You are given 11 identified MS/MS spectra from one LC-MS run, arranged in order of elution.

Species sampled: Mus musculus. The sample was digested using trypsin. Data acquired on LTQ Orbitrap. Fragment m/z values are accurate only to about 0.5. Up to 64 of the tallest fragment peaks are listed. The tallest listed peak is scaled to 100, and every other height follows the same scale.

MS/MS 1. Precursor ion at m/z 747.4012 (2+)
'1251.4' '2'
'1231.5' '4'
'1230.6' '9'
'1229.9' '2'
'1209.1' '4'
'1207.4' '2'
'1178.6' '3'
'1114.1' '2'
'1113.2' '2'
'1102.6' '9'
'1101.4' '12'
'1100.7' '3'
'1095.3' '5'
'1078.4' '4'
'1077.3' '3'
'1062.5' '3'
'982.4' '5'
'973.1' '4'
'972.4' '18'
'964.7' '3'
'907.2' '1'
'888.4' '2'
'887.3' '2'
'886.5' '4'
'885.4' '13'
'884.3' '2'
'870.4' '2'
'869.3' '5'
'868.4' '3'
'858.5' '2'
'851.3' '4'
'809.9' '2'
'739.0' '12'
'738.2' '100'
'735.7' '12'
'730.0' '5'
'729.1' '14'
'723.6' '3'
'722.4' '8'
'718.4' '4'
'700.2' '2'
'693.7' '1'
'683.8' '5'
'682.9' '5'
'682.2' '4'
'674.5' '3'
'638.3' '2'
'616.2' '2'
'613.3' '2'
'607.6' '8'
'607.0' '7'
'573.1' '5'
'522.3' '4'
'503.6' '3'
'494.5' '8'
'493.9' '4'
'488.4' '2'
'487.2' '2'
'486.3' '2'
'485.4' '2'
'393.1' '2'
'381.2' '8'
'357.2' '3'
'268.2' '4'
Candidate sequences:
- EK[+6.0201]EESYDLILSR[+6.0201] [99%]
Assigned peaks: 268.2 (y2) | 381.2 (y3) | 607.6 (y5) | 722.4 (y6) | 885.4 (y7) | 972.4 (y8) | 1101.4 (y9) | 1230.6 (y10) | 682.9 (y11^2) | 522.3 (b4) | 868.4 (y7-NH3) | 869.3 (b7-H2O) | 982.4 (b8-H2O) | 1095.3 (b9-H2O) | 738.2 (p-H2O^2) | 723.6 (y6 13C) | 886.5 (y7 13C) | 1102.6 (y9 13C) | 1231.5 (y10 13C)

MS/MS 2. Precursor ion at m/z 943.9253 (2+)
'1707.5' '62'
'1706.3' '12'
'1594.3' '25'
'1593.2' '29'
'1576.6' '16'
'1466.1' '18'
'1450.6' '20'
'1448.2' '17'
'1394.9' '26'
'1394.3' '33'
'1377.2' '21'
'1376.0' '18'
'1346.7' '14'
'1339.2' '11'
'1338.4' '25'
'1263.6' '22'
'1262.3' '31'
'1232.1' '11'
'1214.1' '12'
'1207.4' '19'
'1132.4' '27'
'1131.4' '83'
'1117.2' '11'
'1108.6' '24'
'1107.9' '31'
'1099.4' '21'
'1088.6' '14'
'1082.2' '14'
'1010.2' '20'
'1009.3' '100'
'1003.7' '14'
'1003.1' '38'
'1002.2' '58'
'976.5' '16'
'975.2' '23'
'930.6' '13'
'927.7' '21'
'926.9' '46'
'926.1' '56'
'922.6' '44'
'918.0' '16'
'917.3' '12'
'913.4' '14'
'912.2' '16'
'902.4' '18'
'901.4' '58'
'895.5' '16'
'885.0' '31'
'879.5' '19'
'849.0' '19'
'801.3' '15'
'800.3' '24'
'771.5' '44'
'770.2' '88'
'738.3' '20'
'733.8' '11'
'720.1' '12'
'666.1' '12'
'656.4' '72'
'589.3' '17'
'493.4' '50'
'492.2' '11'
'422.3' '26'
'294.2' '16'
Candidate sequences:
- SAYDSTMETMNYAQIR[+6.0201] [99%]
Assigned peaks: 294.2 (y2) | 422.3 (y3) | 493.4 (y4) | 656.4 (y5) | 770.2 (y6) | 901.4 (y7) | 1002.2 (y8) | 1131.4 (y9) | 1262.3 (y10) | 1450.6 (y12) | 885.0 (b8) | 1117.2 (b10) | 1394.3 (b12) | 1706.3 (b15) | 1214.1 (b11-NH3) | 1377.2 (b12-NH3) | 1448.2 (b13-NH3) | 1576.6 (b14-NH3) | 902.4 (y7 13C) | 1003.1 (y8 13C) | 1132.4 (y9 13C)

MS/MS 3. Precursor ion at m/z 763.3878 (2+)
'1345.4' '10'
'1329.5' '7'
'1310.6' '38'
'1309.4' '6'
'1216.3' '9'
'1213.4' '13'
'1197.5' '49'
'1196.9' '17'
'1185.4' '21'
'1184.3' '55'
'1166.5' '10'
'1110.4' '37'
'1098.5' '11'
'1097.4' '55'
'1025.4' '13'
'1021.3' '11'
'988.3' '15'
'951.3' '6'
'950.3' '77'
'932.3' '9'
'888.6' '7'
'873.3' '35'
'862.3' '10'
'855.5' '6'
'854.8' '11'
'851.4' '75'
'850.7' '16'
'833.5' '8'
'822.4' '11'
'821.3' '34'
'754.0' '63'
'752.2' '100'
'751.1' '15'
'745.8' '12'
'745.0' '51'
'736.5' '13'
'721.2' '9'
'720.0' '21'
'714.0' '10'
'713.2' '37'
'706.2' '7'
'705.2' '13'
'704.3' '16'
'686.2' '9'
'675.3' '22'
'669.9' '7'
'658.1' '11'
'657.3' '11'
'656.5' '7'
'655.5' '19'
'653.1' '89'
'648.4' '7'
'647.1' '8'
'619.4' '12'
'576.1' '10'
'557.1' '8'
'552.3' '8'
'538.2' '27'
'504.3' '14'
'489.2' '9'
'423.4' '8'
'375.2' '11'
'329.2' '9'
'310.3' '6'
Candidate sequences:
- SQLSC[+57.0215]VVVDDIER[+6.0201] [99%]
Assigned peaks: 538.2 (y4) | 653.1 (y5) | 752.2 (y6) | 851.4 (y7) | 950.3 (y8) | 1110.4 (y9) | 1197.5 (y10) | 1310.6 (y11) | 720.0 (y12^2) | 576.1 (b5) | 675.3 (b6) | 873.3 (b8) | 988.3 (b9) | 657.3 (b6-H2O) | 658.1 (b6-NH3) | 855.5 (b8-H2O) | 754.0 (p-H2O^2) | 951.3 (y8 13C)

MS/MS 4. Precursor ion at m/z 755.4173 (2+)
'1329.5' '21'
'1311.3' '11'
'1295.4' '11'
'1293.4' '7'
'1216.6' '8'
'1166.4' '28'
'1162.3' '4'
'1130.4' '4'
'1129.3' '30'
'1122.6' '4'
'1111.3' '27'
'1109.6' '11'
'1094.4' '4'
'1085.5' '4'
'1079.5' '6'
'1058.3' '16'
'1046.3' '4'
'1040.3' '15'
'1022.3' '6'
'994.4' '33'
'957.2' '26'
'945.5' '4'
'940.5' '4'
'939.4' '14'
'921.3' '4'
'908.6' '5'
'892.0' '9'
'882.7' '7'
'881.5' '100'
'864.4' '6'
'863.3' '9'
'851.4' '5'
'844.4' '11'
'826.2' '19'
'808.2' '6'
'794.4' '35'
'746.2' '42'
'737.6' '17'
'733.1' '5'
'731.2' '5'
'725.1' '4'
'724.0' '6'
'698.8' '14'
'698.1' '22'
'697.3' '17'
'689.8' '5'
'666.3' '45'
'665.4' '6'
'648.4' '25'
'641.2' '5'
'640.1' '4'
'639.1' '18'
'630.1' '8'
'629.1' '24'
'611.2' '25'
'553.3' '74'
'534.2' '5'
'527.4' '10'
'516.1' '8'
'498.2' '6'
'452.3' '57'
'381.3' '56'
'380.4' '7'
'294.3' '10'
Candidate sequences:
- ITEGDLSQLTASIR[+6.0201] [99%]
Assigned peaks: 294.3 (y2) | 381.3 (y3) | 452.3 (y4) | 553.3 (y5) | 666.3 (y6) | 794.4 (y7) | 881.5 (y8) | 994.4 (y9) | 1109.6 (y10) | 1166.4 (y11) | 1295.4 (y12) | 698.8 (y13^2) | 516.1 (b5) | 629.1 (b6) | 844.4 (b8) | 957.2 (b9) | 1058.3 (b10) | 1129.3 (b11) | 1216.6 (b12) | 1329.5 (b13) | 863.3 (y8-H2O) | 611.2 (b6-H2O) | 698.1 (b7-H2O) | 826.2 (b8-H2O) | 939.4 (b9-H2O) | 1040.3 (b10-H2O) | 1111.3 (b11-H2O) | 648.4 (y12^2 or y6-H2O) | 746.2 (p-H2O^2) | 630.1 (b6 13C) | 940.5 (b9-H2O 13C) | 1130.4 (b11 13C)

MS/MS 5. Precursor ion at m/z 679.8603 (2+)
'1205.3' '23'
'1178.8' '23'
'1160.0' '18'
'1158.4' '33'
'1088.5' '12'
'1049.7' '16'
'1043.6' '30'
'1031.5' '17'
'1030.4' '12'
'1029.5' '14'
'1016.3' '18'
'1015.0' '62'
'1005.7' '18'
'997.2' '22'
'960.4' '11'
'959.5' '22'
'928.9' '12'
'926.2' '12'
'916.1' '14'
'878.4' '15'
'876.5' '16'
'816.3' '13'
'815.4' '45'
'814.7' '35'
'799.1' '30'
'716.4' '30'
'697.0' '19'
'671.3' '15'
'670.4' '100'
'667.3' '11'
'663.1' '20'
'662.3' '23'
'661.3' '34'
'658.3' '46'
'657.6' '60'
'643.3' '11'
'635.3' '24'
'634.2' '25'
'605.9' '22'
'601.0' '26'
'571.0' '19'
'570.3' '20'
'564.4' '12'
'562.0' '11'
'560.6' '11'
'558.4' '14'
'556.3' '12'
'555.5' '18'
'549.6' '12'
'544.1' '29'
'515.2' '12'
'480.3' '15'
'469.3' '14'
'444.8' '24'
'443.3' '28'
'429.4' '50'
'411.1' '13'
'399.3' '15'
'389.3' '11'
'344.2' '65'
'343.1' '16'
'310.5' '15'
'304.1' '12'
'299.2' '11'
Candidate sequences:
- VTDDLVC[+57.0215]LVYR[+6.0201] [99%]
Assigned peaks: 344.2 (y2) | 443.3 (y3) | 716.4 (y5) | 815.4 (y6) | 1043.6 (y8) | 1158.4 (y9) | 544.1 (b5) | 643.3 (b6) | 670.4 (p-H2O^2) | 816.3 (y6 13C)

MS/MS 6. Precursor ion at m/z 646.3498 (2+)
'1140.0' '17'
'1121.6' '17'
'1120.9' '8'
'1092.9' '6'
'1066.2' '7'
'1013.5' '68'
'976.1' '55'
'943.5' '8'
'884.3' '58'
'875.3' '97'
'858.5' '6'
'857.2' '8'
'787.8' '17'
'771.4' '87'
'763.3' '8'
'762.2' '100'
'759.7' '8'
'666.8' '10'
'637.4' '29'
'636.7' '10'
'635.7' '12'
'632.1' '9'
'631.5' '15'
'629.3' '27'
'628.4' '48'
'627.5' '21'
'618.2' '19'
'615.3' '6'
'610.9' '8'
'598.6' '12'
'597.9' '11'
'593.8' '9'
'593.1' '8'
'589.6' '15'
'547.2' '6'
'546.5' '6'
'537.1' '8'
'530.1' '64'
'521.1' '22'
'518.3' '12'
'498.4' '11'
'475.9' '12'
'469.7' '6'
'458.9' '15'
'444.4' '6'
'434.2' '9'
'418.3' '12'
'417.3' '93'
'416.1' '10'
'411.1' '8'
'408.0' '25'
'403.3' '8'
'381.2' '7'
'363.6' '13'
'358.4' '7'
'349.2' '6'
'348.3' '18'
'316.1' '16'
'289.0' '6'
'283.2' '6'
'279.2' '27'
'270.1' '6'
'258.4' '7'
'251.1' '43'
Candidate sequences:
- DYELQLITYK[+6.0201] [99%]
Assigned peaks: 316.1 (y2) | 417.3 (y3) | 530.1 (y4) | 771.4 (y6) | 884.3 (y7) | 1013.5 (y8) | 279.2 (b2) | 408.0 (b3) | 521.1 (b4) | 762.2 (b6) | 875.3 (b7) | 632.1 (b5-NH3) | 858.5 (b7-NH3) | 1121.6 (b9-H2O) | 251.1 (a2) | 637.4 (p-H2O^2) | 418.3 (y3 13C) | 763.3 (b6 13C)

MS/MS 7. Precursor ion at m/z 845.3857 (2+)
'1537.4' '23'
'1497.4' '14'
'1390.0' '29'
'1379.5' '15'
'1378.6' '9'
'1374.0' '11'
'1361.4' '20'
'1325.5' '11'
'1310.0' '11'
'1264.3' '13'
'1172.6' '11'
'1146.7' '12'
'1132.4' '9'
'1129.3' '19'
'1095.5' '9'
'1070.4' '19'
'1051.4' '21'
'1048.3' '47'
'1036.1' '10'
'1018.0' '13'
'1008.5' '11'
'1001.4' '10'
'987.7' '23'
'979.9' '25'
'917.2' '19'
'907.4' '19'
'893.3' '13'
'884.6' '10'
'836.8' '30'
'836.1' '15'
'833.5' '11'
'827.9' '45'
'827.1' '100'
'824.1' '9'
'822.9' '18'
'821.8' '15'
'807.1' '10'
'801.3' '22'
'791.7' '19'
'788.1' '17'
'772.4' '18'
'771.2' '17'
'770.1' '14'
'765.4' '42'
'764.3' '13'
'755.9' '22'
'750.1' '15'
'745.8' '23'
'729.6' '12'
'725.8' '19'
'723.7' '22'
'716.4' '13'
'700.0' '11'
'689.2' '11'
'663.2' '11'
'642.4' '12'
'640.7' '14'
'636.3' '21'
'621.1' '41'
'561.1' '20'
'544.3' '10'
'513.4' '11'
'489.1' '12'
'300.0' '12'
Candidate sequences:
- FYDSEMEQVNFFK[+6.0201] [98%]
Assigned peaks: 300.0 (y2) | 561.1 (y4) | 917.2 (y7) | 1048.3 (y8) | 1379.5 (y11) | 1129.3 (b9) | 1537.4 (b12) | 771.2 (y6-NH3) | 1361.4 (y11-H2O) | 836.1 (p-H2O^2)

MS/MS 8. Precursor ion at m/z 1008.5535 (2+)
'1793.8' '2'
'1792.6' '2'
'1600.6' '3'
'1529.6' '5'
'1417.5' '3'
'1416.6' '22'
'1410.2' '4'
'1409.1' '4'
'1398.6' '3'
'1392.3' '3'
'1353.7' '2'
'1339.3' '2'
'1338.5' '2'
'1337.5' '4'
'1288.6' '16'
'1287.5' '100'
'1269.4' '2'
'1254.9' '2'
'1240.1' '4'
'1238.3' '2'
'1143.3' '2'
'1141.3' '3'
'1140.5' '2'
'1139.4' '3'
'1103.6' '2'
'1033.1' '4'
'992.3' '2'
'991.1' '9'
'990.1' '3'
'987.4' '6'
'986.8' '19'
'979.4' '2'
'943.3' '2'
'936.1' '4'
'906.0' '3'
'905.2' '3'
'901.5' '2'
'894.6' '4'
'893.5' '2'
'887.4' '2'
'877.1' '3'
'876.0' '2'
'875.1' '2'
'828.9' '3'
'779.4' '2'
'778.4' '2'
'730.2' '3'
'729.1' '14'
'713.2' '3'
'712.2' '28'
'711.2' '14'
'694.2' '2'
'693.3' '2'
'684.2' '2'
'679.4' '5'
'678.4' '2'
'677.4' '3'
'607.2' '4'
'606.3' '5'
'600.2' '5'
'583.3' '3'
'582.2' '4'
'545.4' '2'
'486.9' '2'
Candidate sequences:
- NTAEALEPSPTLILQDVAK[+6.0201] [99%]
Assigned peaks: 679.4 (y6) | 1103.6 (y10) | 1287.5 (y12) | 1416.6 (y13) | 1529.6 (y14) | 1600.6 (y15) | 600.2 (b6) | 729.1 (b7) | 1337.5 (b13) | 887.4 (y8-H2O) | 1398.6 (y13-H2O) | 582.2 (b6-H2O) | 711.2 (b7-H2O) | 712.2 (b7-NH3) | 713.2 (b7-NH3 13C) | 730.2 (b7 13C) | 1288.6 (y12 13C) | 1338.5 (b13 13C) | 1417.5 (y13 13C)

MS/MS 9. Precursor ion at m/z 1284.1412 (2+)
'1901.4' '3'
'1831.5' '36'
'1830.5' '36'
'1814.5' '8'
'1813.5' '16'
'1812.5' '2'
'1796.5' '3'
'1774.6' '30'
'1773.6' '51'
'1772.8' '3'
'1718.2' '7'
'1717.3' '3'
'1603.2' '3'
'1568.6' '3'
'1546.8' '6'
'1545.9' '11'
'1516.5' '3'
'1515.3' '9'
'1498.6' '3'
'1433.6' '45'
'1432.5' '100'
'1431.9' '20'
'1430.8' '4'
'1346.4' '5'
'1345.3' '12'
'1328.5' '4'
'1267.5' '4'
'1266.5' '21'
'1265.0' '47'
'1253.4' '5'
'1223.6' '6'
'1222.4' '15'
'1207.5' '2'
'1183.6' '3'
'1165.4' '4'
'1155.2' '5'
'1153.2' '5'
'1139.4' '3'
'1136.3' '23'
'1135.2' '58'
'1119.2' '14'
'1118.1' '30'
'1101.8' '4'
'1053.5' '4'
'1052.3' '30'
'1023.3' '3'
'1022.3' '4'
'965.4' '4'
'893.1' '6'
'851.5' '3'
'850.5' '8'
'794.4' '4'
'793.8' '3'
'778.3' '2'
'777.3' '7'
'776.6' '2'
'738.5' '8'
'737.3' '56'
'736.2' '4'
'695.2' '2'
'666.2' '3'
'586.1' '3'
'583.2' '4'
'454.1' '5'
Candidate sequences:
- VYC[+57.0215]ENQPMLPIGLSDIPGEAMVK[+6.0201] [99%]
Assigned peaks: 454.1 (y4) | 737.3 (y7) | 850.5 (y8) | 965.4 (y9) | 1052.3 (y10) | 1165.4 (y11) | 1222.4 (y12) | 1432.5 (y14) | 1545.9 (y15) | 1773.6 (y17) | 666.2 (b5) | 1022.3 (b8) | 1135.2 (b9) | 1345.3 (b11) | 1515.3 (b13) | 1830.5 (b16) | 1118.1 (b9-NH3) | 1328.5 (b11-NH3) | 1498.6 (b13-NH3) | 1813.5 (b16-NH3) | 738.5 (y7 13C) | 851.5 (y8 13C) | 1053.5 (y10 13C) | 1119.2 (b9-NH3 13C) | 1136.3 (b9 13C) | 1346.4 (b11 13C) | 1433.6 (y14 13C) | 1546.8 (y15 13C) | 1774.6 (y17 13C) | 1814.5 (b16-NH3 13C) | 1831.5 (b16 13C)

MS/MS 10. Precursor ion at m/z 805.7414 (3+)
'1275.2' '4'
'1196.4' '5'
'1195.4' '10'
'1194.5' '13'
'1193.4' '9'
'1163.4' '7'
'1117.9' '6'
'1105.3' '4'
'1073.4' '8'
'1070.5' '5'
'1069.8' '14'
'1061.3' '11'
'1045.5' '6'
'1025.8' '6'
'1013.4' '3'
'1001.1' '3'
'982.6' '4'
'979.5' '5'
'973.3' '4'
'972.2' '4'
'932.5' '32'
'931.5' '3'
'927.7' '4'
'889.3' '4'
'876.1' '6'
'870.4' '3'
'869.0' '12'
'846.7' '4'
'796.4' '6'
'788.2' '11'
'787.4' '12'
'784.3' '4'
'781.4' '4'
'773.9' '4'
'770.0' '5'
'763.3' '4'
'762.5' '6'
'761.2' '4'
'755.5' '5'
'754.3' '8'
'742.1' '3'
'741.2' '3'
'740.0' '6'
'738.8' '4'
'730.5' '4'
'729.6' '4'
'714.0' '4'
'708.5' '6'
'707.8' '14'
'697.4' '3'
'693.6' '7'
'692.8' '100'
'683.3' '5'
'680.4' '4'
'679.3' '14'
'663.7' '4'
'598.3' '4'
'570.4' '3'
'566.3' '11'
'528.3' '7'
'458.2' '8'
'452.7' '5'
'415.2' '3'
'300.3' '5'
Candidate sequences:
- IYPEEMIQTGISAIDGMNSIAR[+6.0201] [99%]
Assigned peaks: 566.3 (y5) | 754.3 (y7) | 869.0 (y8) | 1069.8 (y20^2) | 1105.3 (b9) | 773.9 (b14^2) | 1025.8 (b19^2) | 1117.9 (b21^2) | 679.3 (y6-H2O) | 1073.4 (b20-H2O^2) | 1061.3 (y20-NH3^2 or y20-H2O^2) | 680.4 (y6-H2O 13C)

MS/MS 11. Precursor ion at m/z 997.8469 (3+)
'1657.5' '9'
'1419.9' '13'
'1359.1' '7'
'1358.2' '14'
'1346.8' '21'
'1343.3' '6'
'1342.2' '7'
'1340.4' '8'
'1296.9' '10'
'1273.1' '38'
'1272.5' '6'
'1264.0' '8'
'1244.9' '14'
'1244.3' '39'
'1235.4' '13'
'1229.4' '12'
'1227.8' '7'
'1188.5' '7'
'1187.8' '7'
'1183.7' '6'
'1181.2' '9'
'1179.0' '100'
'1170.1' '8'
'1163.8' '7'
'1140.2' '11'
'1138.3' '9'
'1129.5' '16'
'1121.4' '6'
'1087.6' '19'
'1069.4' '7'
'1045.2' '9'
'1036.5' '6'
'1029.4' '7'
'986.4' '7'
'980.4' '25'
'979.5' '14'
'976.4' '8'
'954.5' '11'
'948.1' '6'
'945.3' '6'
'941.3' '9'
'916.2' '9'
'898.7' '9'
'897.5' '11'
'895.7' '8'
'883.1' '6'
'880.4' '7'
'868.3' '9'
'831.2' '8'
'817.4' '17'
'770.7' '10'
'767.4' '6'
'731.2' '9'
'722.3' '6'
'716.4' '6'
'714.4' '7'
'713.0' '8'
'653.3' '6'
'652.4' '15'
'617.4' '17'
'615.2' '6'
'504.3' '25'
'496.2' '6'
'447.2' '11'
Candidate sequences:
- TGPAATTLSDTAAAESLVDSSEVTVIGFFK[+6.0201] [90%]
Assigned peaks: 447.2 (y3) | 504.3 (y4) | 617.4 (y5) | 716.4 (y6) | 1140.2 (y22^2) | 1229.4 (b14) | 1138.3 (b24^2) | 1244.3 (b26^2) | 1273.1 (b27^2) | 1346.8 (b28^2) | 979.5 (y19-H2O^2) | 897.5 (b10-H2O) | 1069.4 (b12-H2O) | 714.4 (b16-H2O^2) | 770.7 (b17-H2O^2) | 1029.4 (b22-H2O^2) | 1129.5 (b24-H2O^2) | 1179.0 (b25-H2O^2) | 817.4 (y7 or y15^2) | 1087.6 (b12 or y21-H2O^2)